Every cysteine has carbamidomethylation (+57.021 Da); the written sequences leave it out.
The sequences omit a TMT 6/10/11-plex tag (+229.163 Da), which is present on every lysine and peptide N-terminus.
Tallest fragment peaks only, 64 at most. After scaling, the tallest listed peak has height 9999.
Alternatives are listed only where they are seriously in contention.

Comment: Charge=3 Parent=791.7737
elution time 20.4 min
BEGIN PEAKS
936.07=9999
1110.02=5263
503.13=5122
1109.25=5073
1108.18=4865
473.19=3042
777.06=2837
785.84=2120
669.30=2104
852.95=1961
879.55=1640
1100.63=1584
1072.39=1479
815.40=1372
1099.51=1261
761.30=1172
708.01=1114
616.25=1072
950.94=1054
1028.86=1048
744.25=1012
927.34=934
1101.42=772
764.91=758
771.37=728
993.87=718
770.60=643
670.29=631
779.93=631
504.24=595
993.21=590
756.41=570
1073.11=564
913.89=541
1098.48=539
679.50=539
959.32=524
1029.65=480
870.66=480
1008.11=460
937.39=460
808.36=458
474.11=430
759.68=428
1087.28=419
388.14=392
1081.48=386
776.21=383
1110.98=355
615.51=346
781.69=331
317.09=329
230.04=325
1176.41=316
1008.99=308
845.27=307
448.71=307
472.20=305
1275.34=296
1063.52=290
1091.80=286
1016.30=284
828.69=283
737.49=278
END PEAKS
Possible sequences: {"SADLQTNGCVTTARPVPK": "confident"}
Chemical formula: C95[13C]8H175N27[15N]2O32S
Theoretical neutral mass: 2372.2888 Da
Precursor error: +4.4 ppm
Matched intensity: 50%
Backbone bonds with an ion: 13 of 17
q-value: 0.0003
Taxon: Homo sapiens
Precursor neutral mass: 2372.299 Da
Ions assigned:
BEGIN PEAKS
936.07=9999 "y15^2"
1110.02=5263 "n/a"
503.13=5122 "b3"
1109.25=5073 "n/a"
1108.18=4865 "n/a"
473.19=3042 "y2"
777.06=2837 "n/a"
785.84=2120 "prec-H2O^3"
669.30=2104 "y4"
852.95=1961 "b14^2"
879.55=1640 "y14^2"
1100.63=1584 "n/a"
1072.39=1479 "n/a"
815.40=1372 "y13^2"
1099.51=1261 "n/a"
761.30=1172 "n/a"
708.01=1114 "y11^2"
616.25=1072 "b4"
950.94=1054 "b16^2"
1028.86=1048 "y17^2"
744.25=1012 "b5"
927.34=934 "y15-NH3^2 or y15-H2O^2"
1101.42=772 "n/a"
764.91=758 "y12^2"
771.37=728 "n/a"
993.87=718 "n/a"
770.60=643 "n/a"
670.29=631 "n/a"
779.93=631 "n/a"
504.24=595 "b3 iso1"
993.21=590 "n/a"
756.41=570 "n/a"
1073.11=564 "n/a"
913.89=541 "n/a"
1098.48=539 "y8"
679.50=539 "n/a"
959.32=524 "b7"
1029.65=480 "n/a"
870.66=480 "n/a"
1008.11=460 "n/a"
937.39=460 "n/a"
808.36=458 "n/a"
474.11=430 "y2 iso1"
759.68=428 "n/a"
1087.28=419 "n/a"
388.14=392 "b2"
1081.48=386 "n/a"
776.21=383 "n/a"
1110.98=355 "n/a"
615.51=346 "n/a"
781.69=331 "n/a"
317.09=329 "b1"
230.04=325 "n/a"
1176.41=316 "b9"
1008.99=308 "n/a"
845.27=307 "b6"
448.71=307 "y6^2"
472.20=305 "n/a"
1275.34=296 "n/a"
1063.52=290 "n/a"
1091.80=286 "n/a"
1016.30=284 "b8"
828.69=283 "n/a"
737.49=278 "n/a"
END PEAKS

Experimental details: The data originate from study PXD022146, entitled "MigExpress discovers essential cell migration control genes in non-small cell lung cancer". Taxonomy: Homo sapiens. Proteomes of 54 non-small cell lung cancer cell lines, classed by measured migration speed, were profiled to find genes whose expression differs between fast- and slow-migrating cells. Cell lines were multiplexed with TMT10plex together with a pooled reference, and each plex was fractionated before LC-MS. Sample conditions: material: cultured cells (cell lysate); medium: RPMI with 10% FBS. The proteins underwent trypsin digestion. The mass spectrometer used was Orbitrap Fusion Lumos, with CID as the fragmentation method. The fragment scans are low resolution (about ±0.5 m/z).